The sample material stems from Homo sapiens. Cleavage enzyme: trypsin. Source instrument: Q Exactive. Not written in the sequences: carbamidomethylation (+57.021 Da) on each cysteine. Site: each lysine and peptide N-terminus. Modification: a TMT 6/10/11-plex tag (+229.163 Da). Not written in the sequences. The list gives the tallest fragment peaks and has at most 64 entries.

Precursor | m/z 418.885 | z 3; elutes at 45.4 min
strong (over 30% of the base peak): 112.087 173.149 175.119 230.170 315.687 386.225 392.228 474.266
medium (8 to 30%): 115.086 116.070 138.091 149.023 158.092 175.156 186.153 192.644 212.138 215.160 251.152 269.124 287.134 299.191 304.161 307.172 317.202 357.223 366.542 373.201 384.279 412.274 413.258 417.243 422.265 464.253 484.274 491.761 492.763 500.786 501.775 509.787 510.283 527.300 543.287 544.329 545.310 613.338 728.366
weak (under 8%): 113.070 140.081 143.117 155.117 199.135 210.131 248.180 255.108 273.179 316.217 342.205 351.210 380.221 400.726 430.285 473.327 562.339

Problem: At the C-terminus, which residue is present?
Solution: R = arginine.

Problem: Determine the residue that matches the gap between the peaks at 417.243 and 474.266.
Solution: Peak-to-peak difference 57.023; matches glycine (G), residue mass 57.021.

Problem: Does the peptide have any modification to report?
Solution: Yes, the peptide bears phosphorylation on S1.

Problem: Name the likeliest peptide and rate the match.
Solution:
#1 S[Phospho]IDRGLER (almost certain)

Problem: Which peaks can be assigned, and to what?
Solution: 112.09 [imm R-NH3] | 158.09 [y1-NH3] | 175.12 [y1] | 230.17 [whole tag] | 287.13 [y2-NH3] | 304.16 [y2] | 307.17 [y5-NH3(2+)] | 315.69 [y5(2+)] | 342.21 [b4-H3PO4(2+)] | 373.20 [y6(2+)] | 386.23 [precursor-H3PO4(3+)] | 412.27 [b2-H3PO4] | 417.24 [y3] | 474.27 [y4] | 527.30 [b3-H3PO4] | 613.34 [y5-NH3] | 728.37 [y6-NH3]